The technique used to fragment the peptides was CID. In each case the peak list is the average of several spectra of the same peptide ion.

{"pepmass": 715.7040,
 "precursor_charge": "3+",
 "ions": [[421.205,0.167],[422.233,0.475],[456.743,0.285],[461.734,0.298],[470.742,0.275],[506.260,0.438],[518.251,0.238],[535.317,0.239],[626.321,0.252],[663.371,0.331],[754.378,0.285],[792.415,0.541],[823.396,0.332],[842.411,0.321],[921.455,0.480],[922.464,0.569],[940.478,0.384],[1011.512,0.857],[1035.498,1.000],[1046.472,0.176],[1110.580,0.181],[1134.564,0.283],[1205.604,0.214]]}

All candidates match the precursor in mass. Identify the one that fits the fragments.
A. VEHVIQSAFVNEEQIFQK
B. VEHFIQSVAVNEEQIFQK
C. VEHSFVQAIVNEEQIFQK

Candidate B: VEHFIQSVAVNEEQIFQK.

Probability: 0.99
What each peak is:
| m/z | ion |
|---|---|
| 421.205 | b7++ |
| 422.233 | y3 |
| 461.734 | b8-H2O++ |
| 470.742 | b8++ |
| 506.260 | b9++ |
| 518.251 | y8++ |
| 535.317 | y4 |
| 626.321 | b5 |
| 663.371 | y5 |
| 754.378 | b6 |
| 792.415 | y6 |
| 823.396 | b7-H2O |
| 921.455 | y7 |
| 922.464 | b8-H2O |
| 940.478 | b8 |
| 1011.512 | b9 |
| 1035.498 | y8 |
| 1110.580 | b10 |
| 1134.564 | y9 |
| 1205.604 | y10 |